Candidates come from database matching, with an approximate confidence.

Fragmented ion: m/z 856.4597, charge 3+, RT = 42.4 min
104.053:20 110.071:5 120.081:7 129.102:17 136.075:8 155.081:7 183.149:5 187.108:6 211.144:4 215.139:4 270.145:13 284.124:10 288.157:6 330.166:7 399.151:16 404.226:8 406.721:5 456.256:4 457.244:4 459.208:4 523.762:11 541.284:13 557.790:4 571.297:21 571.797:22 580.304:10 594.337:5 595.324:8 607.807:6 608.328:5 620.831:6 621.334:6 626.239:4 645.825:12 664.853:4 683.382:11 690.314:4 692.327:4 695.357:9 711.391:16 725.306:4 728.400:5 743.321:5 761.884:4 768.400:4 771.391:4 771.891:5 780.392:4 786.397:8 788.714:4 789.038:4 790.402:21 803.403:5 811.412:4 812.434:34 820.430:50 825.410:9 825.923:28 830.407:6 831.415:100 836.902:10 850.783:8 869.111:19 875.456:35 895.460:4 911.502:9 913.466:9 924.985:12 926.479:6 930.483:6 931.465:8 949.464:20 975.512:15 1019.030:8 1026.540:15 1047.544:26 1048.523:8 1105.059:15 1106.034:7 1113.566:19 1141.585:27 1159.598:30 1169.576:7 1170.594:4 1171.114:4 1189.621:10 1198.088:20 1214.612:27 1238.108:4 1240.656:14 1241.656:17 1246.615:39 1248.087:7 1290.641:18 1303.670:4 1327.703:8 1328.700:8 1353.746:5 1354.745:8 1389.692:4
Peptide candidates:
1. ELRNAVETLDVITSDVTGIHATGR: strong, 90%
Mass error: +8.6 ppm
Explained intensity: 33%
Protein match: Uncharacterized protein (Amuc_0513, B2UNY1)
Location: 692-715
Neutral mass: 2566.357 Da
Stretches of unproven order: E1-V6, S14-D15, V16-T17, G18-I19, A21-R24
Ion assignments: H immonium 110.071, a(2) 215.139, internal-VET 330.166, y(4) 404.226, b(7)++ 406.721, y(9)++ 456.256, b(8)++ 457.244, internal-ETLD 459.208, y(5) 541.284, b(10)++ 571.297, b(10)++ iso1 571.797, y(12)++ 607.807, b(11)++ 620.831, b(11)++ iso1 621.334, b(6) 683.382, y(7) 711.391, y(15)++ 771.391, y(15)++ iso1 771.891, b(7) 812.434, precursor-NH3+++ 850.783, b(8)-H2O 895.460, y(9) 911.502, b(8) 913.466, y(20)-H2O++ 1019.030, y(11) 1113.566, b(10) 1141.585, b(22)-H2O++ 1159.598, y(12) 1214.612, b(11) 1240.656, b(11) iso1 1241.656, y(13) 1327.703, y(13) iso1 1328.700, b(12) 1353.746, b(12) iso1 1354.745

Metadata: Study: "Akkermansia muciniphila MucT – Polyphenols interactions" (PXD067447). Sample: Akkermansia muciniphila ATCC BAA-835. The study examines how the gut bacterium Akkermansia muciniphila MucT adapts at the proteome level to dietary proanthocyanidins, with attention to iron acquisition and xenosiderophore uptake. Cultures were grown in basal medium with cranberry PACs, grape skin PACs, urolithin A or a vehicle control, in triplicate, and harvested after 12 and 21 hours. Sample conditions: strain: MucT (ATCC BAA-835); material: cells; medium: basal medium; treatment: vehicle control; time: 21 h. The proteins were cleaved with trypsin. Measured on Orbitrap Exploris 480 (HCD).